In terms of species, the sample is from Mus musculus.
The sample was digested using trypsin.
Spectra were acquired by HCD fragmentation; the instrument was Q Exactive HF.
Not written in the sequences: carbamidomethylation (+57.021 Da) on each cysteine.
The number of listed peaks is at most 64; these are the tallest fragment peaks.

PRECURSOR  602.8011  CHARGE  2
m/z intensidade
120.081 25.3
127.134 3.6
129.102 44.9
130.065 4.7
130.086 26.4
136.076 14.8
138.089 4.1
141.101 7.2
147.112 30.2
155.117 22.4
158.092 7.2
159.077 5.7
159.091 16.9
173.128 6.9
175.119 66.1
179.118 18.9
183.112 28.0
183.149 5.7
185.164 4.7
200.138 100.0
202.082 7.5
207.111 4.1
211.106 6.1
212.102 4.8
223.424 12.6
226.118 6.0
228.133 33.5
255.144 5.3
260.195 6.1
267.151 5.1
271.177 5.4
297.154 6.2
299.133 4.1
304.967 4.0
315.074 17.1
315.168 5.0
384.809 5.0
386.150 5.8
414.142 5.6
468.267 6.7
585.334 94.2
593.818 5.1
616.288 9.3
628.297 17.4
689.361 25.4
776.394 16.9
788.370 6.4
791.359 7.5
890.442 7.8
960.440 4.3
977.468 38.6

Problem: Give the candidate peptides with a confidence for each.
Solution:
#1 NLSNSPNSMIK 99%

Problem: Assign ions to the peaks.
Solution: y1 (147.112), y2 (260.195), y6 (689.361), y7 (776.394), y8 (890.442), y9 (977.468), b2 (228.133), b3 (315.168), y1-18 (129.102), y1-17 (130.086), y9-17 (960.440), b2-17 (211.106), b3-18 (297.154), a2 (200.138), internal NSP (299.133)

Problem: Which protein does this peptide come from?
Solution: Activating transcription factor 7-interacting protein 2 (Atf7ip2, Q3UL97), residues 253 to 263.

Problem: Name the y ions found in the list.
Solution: y1, y2, y6, y7, y8 and y9.

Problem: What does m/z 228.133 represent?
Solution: The peak at m/z 228.133 is the ion b2, which here means the first 2 residues (NL), charge 1+.